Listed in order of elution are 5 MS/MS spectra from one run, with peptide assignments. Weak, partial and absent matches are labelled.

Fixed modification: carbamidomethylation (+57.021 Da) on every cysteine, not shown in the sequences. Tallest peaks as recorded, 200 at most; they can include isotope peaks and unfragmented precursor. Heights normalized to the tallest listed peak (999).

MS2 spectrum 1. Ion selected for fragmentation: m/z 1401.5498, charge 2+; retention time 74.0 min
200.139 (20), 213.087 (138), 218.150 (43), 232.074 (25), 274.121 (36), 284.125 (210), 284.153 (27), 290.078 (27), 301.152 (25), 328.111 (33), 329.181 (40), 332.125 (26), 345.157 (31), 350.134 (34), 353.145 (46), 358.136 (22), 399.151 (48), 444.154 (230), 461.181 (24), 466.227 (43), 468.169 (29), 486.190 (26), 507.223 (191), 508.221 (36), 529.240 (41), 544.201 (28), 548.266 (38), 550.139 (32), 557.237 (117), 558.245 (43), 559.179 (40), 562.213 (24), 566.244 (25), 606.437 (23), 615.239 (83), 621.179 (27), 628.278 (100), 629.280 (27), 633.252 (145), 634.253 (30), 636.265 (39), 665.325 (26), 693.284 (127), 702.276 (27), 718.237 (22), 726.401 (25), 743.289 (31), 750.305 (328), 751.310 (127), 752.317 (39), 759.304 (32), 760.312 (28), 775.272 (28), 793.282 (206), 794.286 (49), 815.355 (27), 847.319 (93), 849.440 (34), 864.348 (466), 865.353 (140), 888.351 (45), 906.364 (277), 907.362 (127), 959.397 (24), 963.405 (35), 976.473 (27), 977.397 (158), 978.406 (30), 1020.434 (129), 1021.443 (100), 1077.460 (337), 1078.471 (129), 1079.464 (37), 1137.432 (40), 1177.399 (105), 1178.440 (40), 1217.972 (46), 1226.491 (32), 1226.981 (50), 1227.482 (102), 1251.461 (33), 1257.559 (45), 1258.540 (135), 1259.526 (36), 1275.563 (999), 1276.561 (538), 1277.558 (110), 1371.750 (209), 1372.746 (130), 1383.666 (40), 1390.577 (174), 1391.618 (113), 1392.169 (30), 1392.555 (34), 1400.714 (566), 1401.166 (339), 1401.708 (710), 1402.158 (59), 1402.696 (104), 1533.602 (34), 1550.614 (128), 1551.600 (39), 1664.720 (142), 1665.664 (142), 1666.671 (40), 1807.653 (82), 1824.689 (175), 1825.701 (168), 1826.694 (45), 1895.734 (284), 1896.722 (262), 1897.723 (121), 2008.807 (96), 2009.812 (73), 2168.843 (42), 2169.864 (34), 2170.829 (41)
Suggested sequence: FSDPDACIACNCDPTGGVNGGECEAK isolated at M+1 - 99%
Intensity explained: 69%
Bonds covered: 19 of 25
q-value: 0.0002
Species: Nematostella vectensis
Peaks accounted for: 218.150 -> y2 | 507.223 -> y4 | 636.265 -> y5 | 693.284 -> y6 | 750.305 -> y7 | 864.348 -> y8 | 963.405 -> y9 | 1020.434 -> y10 | 1077.460 -> y11 | 1275.563 -> y13 | 1390.577 -> y14 | 1550.614 -> y15 | 1824.689 -> y17 | 1895.734 -> y18 | 2008.807 -> y19 | 2168.843 -> y20 | 1226.491 -> y23++ | 350.134 -> b3 | 562.213 -> b5 | 633.252 -> b6 | 793.282 -> b7 | 906.364 -> b8 | 977.397 -> b9 | 1137.432 -> b10 | 1251.461 -> b11 | 200.139 -> y2-H2O | 329.181 -> y3-H2O | 847.319 -> y8-NH3 | 1257.559 -> y13-H2O | 1258.540 -> y13-NH3 | 1533.602 -> y15-NH3 | 1807.653 -> y17-NH3 | 1217.972 -> y23-NH3++ | 332.125 -> b3-H2O | 544.201 -> b5-H2O | 615.239 -> b6-H2O | 775.272 -> b7-H2O | 888.351 -> b8-H2O | 959.397 -> b9-H2O | 213.087 -> internal-DP | 232.074 -> internal-AC | 274.121 -> internal-CI | 284.125 -> internal-PDA | 290.078 -> internal-EC | 328.111 -> internal-DPD | 345.157 -> internal-ACI | 358.136 -> internal-NGGE | 399.151 -> internal-DPDA | 444.154 -> internal-PDAC | 550.139 -> internal-CNCD | 557.237 -> internal-PDACI | 628.278 -> internal-PDACIA | 558.245 -> internal-PDACI isotope | 629.280 -> internal-PDACIA isotope | 634.253 -> b6 isotope | 751.310 -> y7 isotope | 752.317 -> y7 2nd isotope | 794.286 -> b7 isotope | 865.353 -> y8 isotope | 907.362 -> b8 isotope | 978.406 -> b9 isotope | 1021.443 -> y10 isotope | 1078.471 -> y11 isotope | 1276.561 -> y13 isotope | 1277.558 -> y13 2nd isotope | 1825.701 -> y17 isotope | 1826.694 -> y17 2nd isotope | 1896.722 -> y18 isotope | 1897.723 -> y18 2nd isotope | 2009.812 -> y19 isotope | 2169.864 -> y20 isotope

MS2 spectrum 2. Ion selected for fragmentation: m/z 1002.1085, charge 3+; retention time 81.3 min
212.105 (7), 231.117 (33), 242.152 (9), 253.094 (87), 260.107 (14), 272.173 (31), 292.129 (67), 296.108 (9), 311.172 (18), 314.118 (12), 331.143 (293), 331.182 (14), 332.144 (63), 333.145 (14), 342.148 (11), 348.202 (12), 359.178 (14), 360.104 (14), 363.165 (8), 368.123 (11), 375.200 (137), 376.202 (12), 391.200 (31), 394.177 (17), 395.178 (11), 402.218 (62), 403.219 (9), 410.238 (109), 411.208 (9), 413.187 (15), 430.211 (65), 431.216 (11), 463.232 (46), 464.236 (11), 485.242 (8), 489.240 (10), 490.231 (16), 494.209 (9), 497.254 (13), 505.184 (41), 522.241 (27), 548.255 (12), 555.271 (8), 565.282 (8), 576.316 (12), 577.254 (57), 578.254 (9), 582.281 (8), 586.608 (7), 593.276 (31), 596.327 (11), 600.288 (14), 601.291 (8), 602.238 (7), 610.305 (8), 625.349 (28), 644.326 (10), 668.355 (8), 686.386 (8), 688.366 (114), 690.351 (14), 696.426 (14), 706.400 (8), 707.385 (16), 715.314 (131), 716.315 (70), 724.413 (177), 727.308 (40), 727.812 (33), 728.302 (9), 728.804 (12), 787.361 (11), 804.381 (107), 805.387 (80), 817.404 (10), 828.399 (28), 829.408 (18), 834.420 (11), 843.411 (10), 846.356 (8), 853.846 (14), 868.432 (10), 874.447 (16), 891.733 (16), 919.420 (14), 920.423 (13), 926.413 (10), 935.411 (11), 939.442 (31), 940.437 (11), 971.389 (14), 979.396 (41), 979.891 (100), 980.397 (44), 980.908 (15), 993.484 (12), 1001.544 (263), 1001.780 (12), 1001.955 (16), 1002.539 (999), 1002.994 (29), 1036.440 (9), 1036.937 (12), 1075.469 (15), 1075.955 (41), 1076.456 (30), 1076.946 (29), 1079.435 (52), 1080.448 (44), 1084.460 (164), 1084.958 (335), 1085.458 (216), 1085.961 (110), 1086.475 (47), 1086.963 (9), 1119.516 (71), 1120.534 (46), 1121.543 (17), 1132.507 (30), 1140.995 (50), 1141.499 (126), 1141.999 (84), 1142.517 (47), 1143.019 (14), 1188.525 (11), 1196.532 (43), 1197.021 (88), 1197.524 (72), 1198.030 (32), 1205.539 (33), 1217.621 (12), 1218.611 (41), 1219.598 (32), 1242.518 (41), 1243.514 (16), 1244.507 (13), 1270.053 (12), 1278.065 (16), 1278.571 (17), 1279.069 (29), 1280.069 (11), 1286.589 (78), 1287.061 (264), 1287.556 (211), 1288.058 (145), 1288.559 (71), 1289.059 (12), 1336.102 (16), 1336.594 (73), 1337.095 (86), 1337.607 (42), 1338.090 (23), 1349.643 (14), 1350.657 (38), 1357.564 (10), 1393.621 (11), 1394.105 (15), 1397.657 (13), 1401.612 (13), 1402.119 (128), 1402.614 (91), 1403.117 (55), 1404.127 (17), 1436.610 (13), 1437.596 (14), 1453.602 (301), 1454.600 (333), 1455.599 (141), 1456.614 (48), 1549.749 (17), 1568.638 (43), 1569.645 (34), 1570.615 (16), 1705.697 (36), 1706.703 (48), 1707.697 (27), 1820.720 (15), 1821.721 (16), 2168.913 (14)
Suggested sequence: AQMVYQ(+0.98)LPIHDHDPNYCDNLSDAER isolated at M+2 - 55%; alternatively AQMVYQLPIHDHDPN(+0.98)YCDNLSDAER isolated at M+2 - 35%
Species: Nematostella vectensis
Peaks accounted for (first sequence): 375.200 -> y3 | 490.231 -> y4 | 577.254 -> y5 | 690.351 -> y6 | 804.381 -> y7 | 919.420 -> y8 | 1079.435 -> y9 | 1242.518 -> y10 | 1453.602 -> y12 | 727.308 -> y12++ | 1568.638 -> y13 | 1705.697 -> y14 | 1820.720 -> y15 | 979.396 -> y16++ | 1084.460 -> y18++ | 1140.995 -> y19++ | 1205.539 -> y20++ | 1287.061 -> y21++ | 1336.594 -> y22++ | 1402.119 -> y23++ | 331.143 -> b3 | 430.211 -> b4 | 593.276 -> b5 | 787.361 -> y7-NH3 | 394.177 -> y7-NH3++ | 1075.469 -> y18-H2O++ | 1075.955 -> y18-NH3++ | 1132.507 -> y19-NH3++ | 1196.532 -> y20-H2O++ | 1197.021 -> y20-NH3++ | 1278.065 -> y21-H2O++ | 1393.621 -> y23-NH3++ | 314.118 -> b3-NH3 | 413.187 -> b4-NH3 | 817.404 -> b7-H2O | 402.218 -> a4 | 565.282 -> a5 | 212.105 -> internal-PN | 231.117 -> internal-MV | 253.094 -> internal-HD | 260.107 -> internal-QM | 348.202 -> internal-PIH | 359.178 -> internal-QMV | 368.123 -> internal-DHD | 463.232 -> internal-PIHD | 505.184 -> internal-HDHD | 522.241 -> internal-QMVY | 600.288 -> internal-PIHDH | 332.144 -> b3 isotope | 333.145 -> b3 2nd isotope | 376.202 -> y3 isotope | 403.219 -> a4 isotope | 431.216 -> b4 isotope | 464.236 -> internal-PIHD isotope | 578.254 -> y5 isotope | 601.291 -> internal-PIHDH isotope | 727.812 -> y12++ isotope | 805.387 -> y7 isotope | 920.423 -> y8 isotope | 979.891 -> y16++ isotope | 980.397 -> y16++ 2nd isotope | 1076.456 -> y18-NH3++ isotope | 1084.958 -> y18++ isotope | 1085.458 -> y18++ 2nd isotope | 1085.961 -> y18++ 3rd isotope | 1141.499 -> y19++ isotope | 1141.999 -> y19++ 2nd isotope | 1197.524 -> y20-NH3++ isotope | 1198.030 -> y20-NH3++ 2nd isotope | 1243.514 -> y10 isotope | 1244.507 -> y10 2nd isotope | 1278.571 -> y21-H2O++ isotope | 1279.069 -> y21-H2O++ 2nd isotope | 1287.556 -> y21++ isotope | 1288.058 -> y21++ 2nd isotope | 1288.559 -> y21++ 3rd isotope | 1337.095 -> y22++ isotope | 1337.607 -> y22++ 2nd isotope | 1402.614 -> y23++ isotope | 1403.117 -> y23++ 2nd isotope | 1454.600 -> y12 isotope | 1455.599 -> y12 2nd isotope | 1456.614 -> y12 3rd isotope | 1569.645 -> y13 isotope | 1706.703 -> y14 isotope | 1707.697 -> y14 2nd isotope | 1821.721 -> y15 isotope

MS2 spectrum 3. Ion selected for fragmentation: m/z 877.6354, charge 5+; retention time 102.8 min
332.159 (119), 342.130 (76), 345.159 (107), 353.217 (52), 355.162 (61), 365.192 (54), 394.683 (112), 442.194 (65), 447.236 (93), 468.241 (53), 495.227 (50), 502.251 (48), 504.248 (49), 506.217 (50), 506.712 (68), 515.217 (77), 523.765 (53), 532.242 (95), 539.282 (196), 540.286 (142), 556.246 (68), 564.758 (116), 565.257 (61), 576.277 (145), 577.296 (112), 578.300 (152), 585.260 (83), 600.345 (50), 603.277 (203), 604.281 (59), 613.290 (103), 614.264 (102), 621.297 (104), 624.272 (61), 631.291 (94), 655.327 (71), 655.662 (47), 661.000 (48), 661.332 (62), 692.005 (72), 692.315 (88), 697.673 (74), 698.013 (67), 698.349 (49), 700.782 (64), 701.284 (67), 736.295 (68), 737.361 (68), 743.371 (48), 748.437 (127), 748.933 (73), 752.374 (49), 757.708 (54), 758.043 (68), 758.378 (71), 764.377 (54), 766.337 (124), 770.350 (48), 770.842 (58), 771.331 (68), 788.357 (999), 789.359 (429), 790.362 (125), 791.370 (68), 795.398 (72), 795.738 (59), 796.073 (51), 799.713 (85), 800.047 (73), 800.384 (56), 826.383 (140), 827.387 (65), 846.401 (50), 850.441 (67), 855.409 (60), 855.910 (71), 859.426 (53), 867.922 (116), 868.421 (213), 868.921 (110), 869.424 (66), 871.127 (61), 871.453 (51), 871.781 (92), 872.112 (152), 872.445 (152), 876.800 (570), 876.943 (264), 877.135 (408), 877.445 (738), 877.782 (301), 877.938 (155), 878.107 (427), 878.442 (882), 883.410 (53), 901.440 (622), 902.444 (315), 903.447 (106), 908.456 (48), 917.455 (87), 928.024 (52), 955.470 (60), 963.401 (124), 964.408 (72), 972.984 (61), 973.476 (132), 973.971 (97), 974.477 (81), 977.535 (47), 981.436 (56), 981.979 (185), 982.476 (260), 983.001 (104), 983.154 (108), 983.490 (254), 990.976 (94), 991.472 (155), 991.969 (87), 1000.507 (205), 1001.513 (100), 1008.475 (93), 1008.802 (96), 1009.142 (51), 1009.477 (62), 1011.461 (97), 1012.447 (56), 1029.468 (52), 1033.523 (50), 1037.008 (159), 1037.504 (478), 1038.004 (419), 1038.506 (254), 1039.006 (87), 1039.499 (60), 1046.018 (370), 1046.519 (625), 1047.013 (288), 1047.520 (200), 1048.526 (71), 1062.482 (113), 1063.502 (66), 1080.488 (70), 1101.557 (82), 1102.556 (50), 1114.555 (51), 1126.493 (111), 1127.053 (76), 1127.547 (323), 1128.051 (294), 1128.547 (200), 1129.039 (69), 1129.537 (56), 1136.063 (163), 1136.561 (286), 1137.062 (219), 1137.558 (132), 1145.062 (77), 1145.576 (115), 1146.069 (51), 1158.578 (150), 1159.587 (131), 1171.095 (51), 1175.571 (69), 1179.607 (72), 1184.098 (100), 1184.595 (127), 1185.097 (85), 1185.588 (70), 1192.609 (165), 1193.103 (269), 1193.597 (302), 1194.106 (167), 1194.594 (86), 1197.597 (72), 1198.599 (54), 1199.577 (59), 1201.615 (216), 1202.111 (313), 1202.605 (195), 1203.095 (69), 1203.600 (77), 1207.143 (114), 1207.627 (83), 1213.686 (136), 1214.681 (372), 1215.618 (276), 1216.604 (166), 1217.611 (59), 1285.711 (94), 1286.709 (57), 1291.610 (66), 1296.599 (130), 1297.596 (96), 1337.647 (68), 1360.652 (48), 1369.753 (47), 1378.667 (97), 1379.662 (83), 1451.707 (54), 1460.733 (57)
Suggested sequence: QHVHEPGDEVLIIHTQEQPTIPSSPYAYGGTVLPDEWNK isolated at M+2 - 99%
Intensity explained: 49%
Bonds covered: 21 of 38
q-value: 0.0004
Species: Nematostella vectensis
Peaks accounted for: 447.236 -> y3 | 576.277 -> y4 | 788.357 -> y6 | 394.683 -> y6++ | 901.440 -> y7 | 1000.507 -> y8 | 1101.557 -> y9 | 1158.578 -> y10 | 1215.618 -> y11 | 1378.667 -> y12 | 855.409 -> y15++ | 990.976 -> y18++ | 365.192 -> b3 | 502.251 -> b4 | 631.291 -> b5 | 515.217 -> b9++ | 564.758 -> b10++ | 621.297 -> b11++ | 917.455 -> b16++ | 981.979 -> b17++ | 1046.018 -> b18++ | 697.673 -> b18+++ | 1145.062 -> b20++ | 1201.615 -> b21++ | 770.350 -> y6-H2O | 771.331 -> y6-NH3 | 1197.597 -> y11-H2O | 1360.652 -> y12-H2O | 846.401 -> y15-H2O++ | 613.290 -> b5-H2O | 614.264 -> b5-NH3 | 442.194 -> b8-NH3++ | 506.217 -> b9-H2O++ | 506.712 -> b9-NH3++ | 556.246 -> b10-NH3++ | 1337.647 -> b12-NH3 | 908.456 -> b16-H2O++ | 972.984 -> b17-H2O++ | 973.476 -> b17-NH3++ | 1037.008 -> b18-H2O++ | 1037.504 -> b18-NH3++ | 1136.063 -> b20-H2O++ | 1136.561 -> b20-NH3++ | 1192.609 -> b21-H2O++ | 1193.103 -> b21-NH3++ | 332.159 -> internal-PYA | 342.130 -> internal-PDE | 355.162 -> internal-EQP | 495.227 -> internal-PYAY | 532.242 -> internal-PSSPY | 603.277 -> internal-PSSPYA | 565.257 -> b10++ isotope | 604.281 -> internal-PSSPYA isotope | 698.013 -> b18+++ isotope | 698.349 -> b18+++ 2nd isotope | 789.359 -> y6 isotope | 790.362 -> y6 2nd isotope | 791.370 -> y6 3rd isotope | 855.910 -> y15++ isotope | 902.444 -> y7 isotope | 903.447 -> y7 2nd isotope | 973.971 -> b17-NH3++ isotope | 974.477 -> b17-NH3++ 2nd isotope | 982.476 -> b17++ isotope | 991.472 -> y18++ isotope | 991.969 -> y18++ 2nd isotope | 1001.513 -> y8 isotope | 1038.004 -> b18-NH3++ isotope | 1038.506 -> b18-NH3++ 2nd isotope | 1039.006 -> b18-NH3++ 3rd isotope | 1046.519 -> b18++ isotope | 1047.013 -> b18++ 2nd isotope | 1047.520 -> b18++ 3rd isotope | 1102.556 -> y9 isotope | 1137.062 -> b20-NH3++ isotope | 1137.558 -> b20-NH3++ 2nd isotope | 1159.587 -> y10 isotope | 1193.597 -> b21-NH3++ isotope | 1194.106 -> b21-NH3++ 2nd isotope | 1198.599 -> y11-H2O isotope | 1202.111 -> b21++ isotope | 1202.605 -> b21++ 2nd isotope | 1379.662 -> y12 isotope

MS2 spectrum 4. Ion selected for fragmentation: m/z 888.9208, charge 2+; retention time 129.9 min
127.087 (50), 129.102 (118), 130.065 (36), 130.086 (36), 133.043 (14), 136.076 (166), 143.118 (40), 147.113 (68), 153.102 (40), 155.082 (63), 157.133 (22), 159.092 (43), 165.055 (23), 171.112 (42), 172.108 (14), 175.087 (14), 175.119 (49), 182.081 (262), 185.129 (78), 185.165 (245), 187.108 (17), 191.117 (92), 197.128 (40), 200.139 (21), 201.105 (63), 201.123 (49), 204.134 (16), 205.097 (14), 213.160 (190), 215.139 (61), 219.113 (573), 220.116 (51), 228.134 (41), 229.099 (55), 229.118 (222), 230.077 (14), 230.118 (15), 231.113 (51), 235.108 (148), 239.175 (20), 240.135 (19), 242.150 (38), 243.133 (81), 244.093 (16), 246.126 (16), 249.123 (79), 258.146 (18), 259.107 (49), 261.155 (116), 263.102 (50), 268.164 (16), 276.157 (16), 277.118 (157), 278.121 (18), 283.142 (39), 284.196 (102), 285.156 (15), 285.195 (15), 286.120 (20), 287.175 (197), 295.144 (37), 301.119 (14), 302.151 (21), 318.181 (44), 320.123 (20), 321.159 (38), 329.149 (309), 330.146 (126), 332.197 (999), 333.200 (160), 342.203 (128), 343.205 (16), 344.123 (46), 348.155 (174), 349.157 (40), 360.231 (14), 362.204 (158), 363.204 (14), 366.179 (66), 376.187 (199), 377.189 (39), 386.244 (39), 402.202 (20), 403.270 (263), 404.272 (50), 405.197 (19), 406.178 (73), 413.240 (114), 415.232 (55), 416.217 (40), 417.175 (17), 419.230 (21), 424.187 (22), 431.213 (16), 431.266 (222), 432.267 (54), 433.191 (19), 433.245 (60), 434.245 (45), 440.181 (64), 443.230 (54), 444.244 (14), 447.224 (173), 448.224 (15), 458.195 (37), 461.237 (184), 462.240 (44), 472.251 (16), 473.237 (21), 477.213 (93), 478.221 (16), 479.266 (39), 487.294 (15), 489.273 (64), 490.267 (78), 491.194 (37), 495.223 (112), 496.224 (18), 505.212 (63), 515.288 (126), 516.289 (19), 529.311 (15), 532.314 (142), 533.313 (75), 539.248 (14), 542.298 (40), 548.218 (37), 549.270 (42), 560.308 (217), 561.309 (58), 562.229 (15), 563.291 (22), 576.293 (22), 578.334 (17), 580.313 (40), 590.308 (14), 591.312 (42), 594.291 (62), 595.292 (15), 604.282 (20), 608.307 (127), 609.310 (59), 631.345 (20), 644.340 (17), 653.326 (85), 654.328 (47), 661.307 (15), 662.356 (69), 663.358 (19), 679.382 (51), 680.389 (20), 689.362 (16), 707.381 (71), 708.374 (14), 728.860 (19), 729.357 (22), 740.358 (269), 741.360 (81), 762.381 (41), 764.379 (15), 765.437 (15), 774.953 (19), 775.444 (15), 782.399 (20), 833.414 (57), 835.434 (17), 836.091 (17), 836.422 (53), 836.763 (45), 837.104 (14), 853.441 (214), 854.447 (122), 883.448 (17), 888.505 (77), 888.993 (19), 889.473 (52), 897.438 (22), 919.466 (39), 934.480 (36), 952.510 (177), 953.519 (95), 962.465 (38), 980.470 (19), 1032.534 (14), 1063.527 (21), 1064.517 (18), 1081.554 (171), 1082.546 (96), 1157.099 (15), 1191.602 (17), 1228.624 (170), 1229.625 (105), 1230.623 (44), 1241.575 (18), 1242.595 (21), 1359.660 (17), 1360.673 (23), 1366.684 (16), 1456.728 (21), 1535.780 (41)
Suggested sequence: DFGPMFEVLSYQTGGK isolated at M+1 - 99%
Intensity explained: 21%
Bonds covered: 14 of 15
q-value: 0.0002
Species: Nematostella vectensis
Peaks accounted for: 147.113 -> y1 | 204.134 -> y2 | 261.155 -> y3 | 362.204 -> y4 | 490.267 -> y5 | 653.326 -> y6 | 740.358 -> y7 | 853.441 -> y8 | 952.510 -> y9 | 1081.554 -> y10 | 1228.624 -> y11 | 1359.660 -> y12 | 1456.728 -> y13 | 728.860 -> y13++ | 263.102 -> b2 | 320.123 -> b3 | 417.175 -> b4 | 548.218 -> b5 | 129.102 -> y1-H2O | 130.086 -> y1-NH3 | 187.108 -> y2-NH3 | 472.251 -> y5-H2O | 473.237 -> y5-NH3 | 835.434 -> y8-H2O | 836.422 -> y8-NH3 | 1064.517 -> y10-NH3 | 235.108 -> a2 | 136.076 -> imm(Y) | 363.204 -> y4 isotope | 654.328 -> y6 isotope | 729.357 -> y13++ isotope | 741.360 -> y7 isotope | 854.447 -> y8 isotope | 953.519 -> y9 isotope | 1229.625 -> y11 isotope | 1230.623 -> y11 2nd isotope | 1360.673 -> y12 isotope

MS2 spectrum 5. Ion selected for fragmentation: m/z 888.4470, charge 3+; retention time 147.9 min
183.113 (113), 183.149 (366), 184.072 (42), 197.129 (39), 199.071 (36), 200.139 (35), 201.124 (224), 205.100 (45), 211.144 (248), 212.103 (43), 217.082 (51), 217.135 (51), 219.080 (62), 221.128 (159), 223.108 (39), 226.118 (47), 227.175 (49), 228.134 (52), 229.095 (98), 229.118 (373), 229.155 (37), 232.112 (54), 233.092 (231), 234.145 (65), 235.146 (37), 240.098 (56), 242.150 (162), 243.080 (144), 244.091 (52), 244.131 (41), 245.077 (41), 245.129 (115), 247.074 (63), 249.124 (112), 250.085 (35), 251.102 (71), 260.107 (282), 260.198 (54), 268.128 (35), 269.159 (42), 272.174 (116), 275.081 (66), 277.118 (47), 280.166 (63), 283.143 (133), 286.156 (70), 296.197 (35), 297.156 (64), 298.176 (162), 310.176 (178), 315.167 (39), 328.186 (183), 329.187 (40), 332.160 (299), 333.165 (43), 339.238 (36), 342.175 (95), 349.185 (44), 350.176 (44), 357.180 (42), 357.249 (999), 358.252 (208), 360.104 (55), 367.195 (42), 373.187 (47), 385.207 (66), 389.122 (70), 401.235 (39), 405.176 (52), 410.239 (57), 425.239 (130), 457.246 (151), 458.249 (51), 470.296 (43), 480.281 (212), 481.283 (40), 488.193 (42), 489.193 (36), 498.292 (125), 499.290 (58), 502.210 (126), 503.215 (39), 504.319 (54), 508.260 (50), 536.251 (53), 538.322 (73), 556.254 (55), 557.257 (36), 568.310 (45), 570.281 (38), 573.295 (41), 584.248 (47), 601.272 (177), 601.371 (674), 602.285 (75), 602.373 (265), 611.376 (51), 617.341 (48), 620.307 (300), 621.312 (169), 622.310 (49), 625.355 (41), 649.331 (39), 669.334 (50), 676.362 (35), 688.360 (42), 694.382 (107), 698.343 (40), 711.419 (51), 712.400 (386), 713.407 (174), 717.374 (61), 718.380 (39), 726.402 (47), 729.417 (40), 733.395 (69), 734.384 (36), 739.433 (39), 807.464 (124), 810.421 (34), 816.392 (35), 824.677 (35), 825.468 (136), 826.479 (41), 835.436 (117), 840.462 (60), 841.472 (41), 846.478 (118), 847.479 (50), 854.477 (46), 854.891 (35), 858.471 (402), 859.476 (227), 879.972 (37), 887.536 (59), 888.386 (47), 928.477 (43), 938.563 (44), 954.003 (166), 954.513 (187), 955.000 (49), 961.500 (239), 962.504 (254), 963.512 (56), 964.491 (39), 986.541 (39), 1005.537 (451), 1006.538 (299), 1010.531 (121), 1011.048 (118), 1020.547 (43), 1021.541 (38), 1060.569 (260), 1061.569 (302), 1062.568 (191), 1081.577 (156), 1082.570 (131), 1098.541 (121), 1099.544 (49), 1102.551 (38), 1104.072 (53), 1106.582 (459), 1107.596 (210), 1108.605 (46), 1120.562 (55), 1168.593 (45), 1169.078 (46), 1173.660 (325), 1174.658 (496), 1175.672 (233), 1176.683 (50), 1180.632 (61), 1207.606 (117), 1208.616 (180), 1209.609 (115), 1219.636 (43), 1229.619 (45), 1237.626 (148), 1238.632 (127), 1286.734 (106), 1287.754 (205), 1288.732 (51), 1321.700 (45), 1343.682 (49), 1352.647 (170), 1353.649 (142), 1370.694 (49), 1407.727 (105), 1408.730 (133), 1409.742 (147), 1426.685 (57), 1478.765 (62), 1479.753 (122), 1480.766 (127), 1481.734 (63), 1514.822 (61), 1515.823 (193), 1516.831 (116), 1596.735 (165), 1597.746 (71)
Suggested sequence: LDVPLSSILQDEDMTFEQPFPLK isolated at M+1 - 80%; alternatively LDVPLSSILQ(+0.98)DEDMTFEQPFPLK - 15%
Either deamidation, or the instrument picked a heavier isotope.
Species: Nematostella vectensis
Peaks accounted for (first sequence): 260.198 -> y2 | 357.249 -> y3 | 504.319 -> y4 | 601.371 -> y5 | 858.471 -> y7 | 1005.537 -> y8 | 1106.582 -> y9 | 1237.626 -> y10 | 1352.647 -> y11 | 1596.735 -> y13 | 229.118 -> b2 | 328.186 -> b3 | 425.239 -> b4 | 538.322 -> b5 | 625.355 -> b6 | 825.468 -> b8 | 938.563 -> b9 | 339.238 -> y3-H2O | 840.462 -> y7-H2O | 1208.616 -> y21-H2O++ | 310.176 -> b3-H2O | 694.382 -> b7-H2O | 807.464 -> b8-H2O | 201.124 -> a2 | 280.166 -> internal-PLS-H2O | 298.176 -> internal-PLS | 360.104 -> internal-DED | 373.187 -> internal-QPF | 385.207 -> internal-PLSS | 405.176 -> internal-FEQ | 498.292 -> internal-PLSSI | 611.376 -> internal-PLSSIL | 329.187 -> b3 isotope | 358.252 -> y3 isotope | 499.290 -> internal-PLSSI isotope | 602.373 -> y5 isotope | 841.472 -> y7-H2O isotope | 859.476 -> y7 isotope | 1006.538 -> y8 isotope | 1238.632 -> y10 isotope | 1353.649 -> y11 isotope | 1597.746 -> y13 isotope

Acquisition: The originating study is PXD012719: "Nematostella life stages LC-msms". Sample source (organism): Nematostella vectensis. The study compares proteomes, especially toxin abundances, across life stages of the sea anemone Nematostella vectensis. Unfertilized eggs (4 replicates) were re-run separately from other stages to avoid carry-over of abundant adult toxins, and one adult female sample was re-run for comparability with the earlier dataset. The protein sample was treated with trypsin for digestion. Note that the data were acquired on Q Exactive with HCD fragmentation.